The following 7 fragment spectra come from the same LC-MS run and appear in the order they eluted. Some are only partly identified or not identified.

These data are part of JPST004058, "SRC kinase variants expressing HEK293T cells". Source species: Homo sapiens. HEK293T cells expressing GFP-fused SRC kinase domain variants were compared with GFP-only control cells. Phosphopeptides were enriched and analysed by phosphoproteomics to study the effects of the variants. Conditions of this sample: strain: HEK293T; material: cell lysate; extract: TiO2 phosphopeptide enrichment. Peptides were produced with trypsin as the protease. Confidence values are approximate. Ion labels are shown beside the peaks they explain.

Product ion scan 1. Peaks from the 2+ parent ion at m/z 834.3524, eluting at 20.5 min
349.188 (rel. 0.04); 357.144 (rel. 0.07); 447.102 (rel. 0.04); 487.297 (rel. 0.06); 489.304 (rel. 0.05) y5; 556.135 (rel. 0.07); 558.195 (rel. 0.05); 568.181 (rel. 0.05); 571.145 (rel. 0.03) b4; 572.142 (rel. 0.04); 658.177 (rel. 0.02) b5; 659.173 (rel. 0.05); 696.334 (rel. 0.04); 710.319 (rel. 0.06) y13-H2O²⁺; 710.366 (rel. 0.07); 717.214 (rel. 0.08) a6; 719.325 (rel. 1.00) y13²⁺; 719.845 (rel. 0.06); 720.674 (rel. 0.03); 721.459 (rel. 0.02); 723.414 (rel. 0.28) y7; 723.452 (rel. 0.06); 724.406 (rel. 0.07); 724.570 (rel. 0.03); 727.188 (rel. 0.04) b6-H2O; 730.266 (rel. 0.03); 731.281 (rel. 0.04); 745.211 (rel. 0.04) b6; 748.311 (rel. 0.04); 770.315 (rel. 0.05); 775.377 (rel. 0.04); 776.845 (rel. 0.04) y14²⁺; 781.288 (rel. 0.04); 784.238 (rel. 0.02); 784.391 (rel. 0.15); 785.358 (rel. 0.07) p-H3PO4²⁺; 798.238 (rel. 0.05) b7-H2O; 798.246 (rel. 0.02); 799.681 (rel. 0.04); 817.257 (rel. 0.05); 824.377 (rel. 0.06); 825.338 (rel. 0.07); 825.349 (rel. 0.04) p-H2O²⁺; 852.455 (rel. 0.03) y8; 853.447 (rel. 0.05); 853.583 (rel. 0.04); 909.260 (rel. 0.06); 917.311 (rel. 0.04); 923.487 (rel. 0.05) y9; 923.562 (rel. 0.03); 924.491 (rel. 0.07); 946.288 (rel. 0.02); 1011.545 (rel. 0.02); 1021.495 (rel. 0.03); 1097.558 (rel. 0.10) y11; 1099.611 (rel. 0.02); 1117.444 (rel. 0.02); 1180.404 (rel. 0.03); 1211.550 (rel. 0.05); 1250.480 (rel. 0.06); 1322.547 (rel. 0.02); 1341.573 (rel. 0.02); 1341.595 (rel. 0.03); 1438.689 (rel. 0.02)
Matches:
#1 DDPY(+79.97)SSAEPHVSGVK, probability 99%
Elemental formula: C68H103N18O29P | Error: +1.6 ppm | Matched intensity: 48% | Bond coverage: 8 of 14 | Observed mass: 1666.690 Da | Peptide ends: one end was not made by the enzyme

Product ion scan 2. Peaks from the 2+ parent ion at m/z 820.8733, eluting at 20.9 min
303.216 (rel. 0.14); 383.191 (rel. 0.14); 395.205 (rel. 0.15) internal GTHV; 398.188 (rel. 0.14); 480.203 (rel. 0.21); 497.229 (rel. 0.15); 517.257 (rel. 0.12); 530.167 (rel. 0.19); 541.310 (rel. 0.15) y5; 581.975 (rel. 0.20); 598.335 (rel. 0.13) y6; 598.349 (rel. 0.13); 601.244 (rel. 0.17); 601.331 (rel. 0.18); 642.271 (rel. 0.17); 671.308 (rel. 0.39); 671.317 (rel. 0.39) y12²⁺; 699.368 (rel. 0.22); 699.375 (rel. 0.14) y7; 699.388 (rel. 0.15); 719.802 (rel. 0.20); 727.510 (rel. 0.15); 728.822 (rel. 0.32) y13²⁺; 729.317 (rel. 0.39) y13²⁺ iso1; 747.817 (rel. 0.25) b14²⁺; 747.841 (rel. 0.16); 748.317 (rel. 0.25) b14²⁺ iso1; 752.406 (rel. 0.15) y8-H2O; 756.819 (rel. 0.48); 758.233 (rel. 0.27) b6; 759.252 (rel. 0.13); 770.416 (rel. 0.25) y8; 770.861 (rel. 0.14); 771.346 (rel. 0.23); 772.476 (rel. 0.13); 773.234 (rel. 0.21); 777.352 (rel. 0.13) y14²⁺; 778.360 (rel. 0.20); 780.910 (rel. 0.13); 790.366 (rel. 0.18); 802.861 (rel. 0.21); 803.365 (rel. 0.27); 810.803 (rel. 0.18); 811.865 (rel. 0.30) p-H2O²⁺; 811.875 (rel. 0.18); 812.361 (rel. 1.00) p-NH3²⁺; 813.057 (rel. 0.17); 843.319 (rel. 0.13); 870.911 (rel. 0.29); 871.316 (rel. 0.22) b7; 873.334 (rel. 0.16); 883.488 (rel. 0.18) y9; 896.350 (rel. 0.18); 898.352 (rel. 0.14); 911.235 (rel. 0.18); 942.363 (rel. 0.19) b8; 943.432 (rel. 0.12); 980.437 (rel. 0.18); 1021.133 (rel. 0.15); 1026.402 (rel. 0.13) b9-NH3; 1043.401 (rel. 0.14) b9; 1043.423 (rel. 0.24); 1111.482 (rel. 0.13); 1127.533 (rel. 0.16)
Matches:
#1 SPDSQY(+79.97)LATGTHVGK, probability 98%
Elemental formula: C67H106N19O27P | Error: +4.7 ppm | Matched intensity: 39% | Bond coverage: 9 of 14 | Observed mass: 1639.732 Da | Peptide ends: one end was not made by the enzyme

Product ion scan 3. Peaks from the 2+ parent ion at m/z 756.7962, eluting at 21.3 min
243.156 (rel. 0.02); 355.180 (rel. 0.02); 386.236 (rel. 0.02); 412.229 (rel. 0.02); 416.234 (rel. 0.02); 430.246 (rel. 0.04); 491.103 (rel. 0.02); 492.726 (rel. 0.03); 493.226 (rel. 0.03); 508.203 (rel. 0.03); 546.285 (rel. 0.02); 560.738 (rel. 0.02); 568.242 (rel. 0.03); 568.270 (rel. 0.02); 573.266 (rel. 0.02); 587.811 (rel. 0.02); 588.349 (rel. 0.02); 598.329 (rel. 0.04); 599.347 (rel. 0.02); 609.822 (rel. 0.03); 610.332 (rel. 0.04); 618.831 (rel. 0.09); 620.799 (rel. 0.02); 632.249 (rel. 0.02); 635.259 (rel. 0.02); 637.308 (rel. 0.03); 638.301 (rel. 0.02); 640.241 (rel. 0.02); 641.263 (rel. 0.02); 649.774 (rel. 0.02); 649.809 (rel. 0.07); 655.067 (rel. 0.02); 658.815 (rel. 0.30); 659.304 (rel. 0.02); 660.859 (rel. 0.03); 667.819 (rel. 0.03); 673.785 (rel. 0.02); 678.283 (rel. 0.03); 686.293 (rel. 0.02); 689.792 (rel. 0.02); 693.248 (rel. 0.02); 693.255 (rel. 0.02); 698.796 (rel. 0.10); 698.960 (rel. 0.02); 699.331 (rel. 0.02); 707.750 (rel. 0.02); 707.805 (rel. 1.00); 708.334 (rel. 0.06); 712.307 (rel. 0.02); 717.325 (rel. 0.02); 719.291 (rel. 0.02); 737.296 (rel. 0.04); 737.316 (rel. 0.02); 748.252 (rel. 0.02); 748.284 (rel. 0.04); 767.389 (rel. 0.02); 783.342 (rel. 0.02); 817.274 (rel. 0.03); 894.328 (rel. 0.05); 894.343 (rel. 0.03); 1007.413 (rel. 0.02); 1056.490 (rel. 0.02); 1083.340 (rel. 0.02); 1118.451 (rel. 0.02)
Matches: not identified
Observed mass: 1511.578 Da

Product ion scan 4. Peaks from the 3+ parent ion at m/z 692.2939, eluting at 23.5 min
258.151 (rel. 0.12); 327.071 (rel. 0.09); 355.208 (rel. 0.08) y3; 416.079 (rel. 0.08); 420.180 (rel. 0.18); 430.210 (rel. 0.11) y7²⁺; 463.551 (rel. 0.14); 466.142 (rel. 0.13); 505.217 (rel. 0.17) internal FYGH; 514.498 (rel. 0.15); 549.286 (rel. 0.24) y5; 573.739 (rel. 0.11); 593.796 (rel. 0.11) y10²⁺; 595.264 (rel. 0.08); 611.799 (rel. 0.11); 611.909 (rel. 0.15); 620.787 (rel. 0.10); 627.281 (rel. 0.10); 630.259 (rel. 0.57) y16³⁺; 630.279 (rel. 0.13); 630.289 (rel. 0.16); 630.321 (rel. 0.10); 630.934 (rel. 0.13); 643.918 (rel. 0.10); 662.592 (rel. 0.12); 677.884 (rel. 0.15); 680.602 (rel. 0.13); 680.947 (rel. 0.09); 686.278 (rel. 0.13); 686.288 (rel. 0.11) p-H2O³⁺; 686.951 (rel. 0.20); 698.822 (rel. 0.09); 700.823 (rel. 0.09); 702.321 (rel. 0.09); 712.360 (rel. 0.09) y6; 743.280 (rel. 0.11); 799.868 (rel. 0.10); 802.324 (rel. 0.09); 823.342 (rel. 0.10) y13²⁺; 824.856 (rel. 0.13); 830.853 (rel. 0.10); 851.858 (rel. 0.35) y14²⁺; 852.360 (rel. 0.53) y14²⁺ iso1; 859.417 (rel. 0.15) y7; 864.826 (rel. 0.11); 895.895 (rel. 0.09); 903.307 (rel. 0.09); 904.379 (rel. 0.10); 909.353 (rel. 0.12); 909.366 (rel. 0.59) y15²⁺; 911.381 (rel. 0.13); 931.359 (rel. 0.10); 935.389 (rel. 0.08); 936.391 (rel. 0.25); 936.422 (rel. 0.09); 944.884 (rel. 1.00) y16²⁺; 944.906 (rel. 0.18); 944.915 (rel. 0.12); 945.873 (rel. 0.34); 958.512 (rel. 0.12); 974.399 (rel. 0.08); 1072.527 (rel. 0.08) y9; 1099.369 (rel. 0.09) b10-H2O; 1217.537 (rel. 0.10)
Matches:
#1 SVADGY(+79.97)SENNVFYGHHAK, probability 85%
#2 SVADGYS(+79.97)ENNVFYGHHAK, probability 10%
Elemental formula: C88H124N25O32P | Error: +0.8 ppm | Matched intensity: 43% | Bond coverage: 10 of 17 | Observed mass: 2073.860 Da | Peptide ends: one end was not made by the enzyme

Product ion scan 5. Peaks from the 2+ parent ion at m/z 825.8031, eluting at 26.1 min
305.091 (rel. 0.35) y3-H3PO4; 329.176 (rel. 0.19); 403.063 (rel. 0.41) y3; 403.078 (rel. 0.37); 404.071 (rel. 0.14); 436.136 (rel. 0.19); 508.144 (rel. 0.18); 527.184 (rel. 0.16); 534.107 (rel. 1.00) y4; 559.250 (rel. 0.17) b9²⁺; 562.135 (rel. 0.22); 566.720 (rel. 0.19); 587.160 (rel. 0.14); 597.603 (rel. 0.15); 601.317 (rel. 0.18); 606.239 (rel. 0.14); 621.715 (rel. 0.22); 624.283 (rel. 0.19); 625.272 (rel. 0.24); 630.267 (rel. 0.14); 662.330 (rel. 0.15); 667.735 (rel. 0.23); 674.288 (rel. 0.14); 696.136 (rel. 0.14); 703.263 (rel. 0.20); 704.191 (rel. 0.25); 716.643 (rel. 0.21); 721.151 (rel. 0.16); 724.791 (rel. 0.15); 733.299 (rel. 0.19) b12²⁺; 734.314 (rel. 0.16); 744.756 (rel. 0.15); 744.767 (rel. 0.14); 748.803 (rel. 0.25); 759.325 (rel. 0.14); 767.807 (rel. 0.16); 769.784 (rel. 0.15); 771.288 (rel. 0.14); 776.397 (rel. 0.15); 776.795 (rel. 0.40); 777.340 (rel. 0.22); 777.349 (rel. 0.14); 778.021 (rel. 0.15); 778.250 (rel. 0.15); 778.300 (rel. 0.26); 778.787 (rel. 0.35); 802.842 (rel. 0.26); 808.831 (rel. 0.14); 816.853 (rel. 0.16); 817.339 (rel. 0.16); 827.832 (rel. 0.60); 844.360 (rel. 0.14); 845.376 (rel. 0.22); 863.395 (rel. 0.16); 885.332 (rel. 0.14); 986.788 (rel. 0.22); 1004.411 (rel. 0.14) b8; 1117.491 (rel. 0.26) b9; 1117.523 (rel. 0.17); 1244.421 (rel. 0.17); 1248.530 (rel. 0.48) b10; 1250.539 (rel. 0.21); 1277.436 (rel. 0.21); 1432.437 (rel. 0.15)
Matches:
#1 SLENRDEC(+57.02)LMC(+57.02)GS(+79.97), probability 50%
Observed mass: 1649.592 Da

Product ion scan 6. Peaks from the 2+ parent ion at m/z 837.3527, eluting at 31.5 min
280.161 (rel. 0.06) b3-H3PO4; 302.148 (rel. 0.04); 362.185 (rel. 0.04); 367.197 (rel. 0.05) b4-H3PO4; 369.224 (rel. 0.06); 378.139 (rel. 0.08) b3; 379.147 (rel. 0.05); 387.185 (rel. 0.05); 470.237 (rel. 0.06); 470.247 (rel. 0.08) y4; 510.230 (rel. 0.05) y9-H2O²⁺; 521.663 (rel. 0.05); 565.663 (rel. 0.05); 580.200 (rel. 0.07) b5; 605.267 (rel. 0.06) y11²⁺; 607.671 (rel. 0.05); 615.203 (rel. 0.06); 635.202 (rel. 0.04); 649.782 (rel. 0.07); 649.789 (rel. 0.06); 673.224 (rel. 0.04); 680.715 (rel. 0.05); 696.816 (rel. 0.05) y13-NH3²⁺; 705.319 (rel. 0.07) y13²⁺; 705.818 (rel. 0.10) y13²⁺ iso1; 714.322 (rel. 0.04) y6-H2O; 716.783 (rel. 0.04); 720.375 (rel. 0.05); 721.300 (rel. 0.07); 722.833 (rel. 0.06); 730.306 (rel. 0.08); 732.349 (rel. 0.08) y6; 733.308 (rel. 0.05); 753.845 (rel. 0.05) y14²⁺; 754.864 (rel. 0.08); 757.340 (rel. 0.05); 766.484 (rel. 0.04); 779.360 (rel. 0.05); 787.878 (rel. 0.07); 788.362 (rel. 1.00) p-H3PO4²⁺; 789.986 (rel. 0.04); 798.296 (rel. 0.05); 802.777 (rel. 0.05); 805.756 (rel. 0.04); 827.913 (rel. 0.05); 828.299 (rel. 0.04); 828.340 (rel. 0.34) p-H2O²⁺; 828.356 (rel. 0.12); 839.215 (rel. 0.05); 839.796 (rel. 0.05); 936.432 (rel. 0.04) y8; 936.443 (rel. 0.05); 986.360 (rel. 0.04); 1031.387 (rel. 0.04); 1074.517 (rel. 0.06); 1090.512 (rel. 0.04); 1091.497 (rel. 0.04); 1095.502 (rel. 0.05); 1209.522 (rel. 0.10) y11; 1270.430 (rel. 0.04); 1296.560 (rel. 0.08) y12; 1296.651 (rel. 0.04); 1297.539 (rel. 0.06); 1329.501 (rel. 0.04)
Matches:
#1 S(+79.97)PISN(+0.98)GTFGFDGHTR, probability 45%
Observed mass: 1672.691 Da

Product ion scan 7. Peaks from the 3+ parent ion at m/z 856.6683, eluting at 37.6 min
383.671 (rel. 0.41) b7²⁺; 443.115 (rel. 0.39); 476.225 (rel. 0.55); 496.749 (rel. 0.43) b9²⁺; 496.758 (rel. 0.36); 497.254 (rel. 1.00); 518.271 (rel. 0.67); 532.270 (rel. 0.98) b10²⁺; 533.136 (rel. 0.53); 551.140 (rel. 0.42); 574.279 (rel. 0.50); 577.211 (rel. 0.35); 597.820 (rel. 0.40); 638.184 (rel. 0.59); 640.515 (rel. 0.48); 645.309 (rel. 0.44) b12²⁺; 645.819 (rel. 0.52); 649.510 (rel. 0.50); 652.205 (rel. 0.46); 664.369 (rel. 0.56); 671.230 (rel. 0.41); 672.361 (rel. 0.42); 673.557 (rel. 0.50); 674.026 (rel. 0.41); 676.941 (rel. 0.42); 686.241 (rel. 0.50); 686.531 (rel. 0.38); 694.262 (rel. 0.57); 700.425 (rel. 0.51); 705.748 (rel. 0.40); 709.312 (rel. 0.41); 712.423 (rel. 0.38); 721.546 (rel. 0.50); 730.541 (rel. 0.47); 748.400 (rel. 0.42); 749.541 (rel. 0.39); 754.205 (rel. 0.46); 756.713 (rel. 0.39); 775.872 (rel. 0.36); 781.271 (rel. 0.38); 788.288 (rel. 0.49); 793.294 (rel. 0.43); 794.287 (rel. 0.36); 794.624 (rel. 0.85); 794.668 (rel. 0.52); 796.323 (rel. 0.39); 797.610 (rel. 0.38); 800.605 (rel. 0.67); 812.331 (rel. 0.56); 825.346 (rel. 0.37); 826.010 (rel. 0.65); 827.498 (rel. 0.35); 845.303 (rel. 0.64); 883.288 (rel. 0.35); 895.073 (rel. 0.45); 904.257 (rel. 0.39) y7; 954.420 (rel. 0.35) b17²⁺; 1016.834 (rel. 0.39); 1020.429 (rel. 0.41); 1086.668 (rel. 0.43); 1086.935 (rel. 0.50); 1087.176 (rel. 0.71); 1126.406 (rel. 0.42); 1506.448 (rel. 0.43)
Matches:
#1 AAPQC(+57.02)HTLLAPEMEDNEMSC(+57.02)S(+79.97)P, probability 25%
#2 AAPQC(+57.02)HTLLAPEMEDNEMS(+79.97)C(+57.02)SP, probability 10%
Observed mass: 2566.983 Da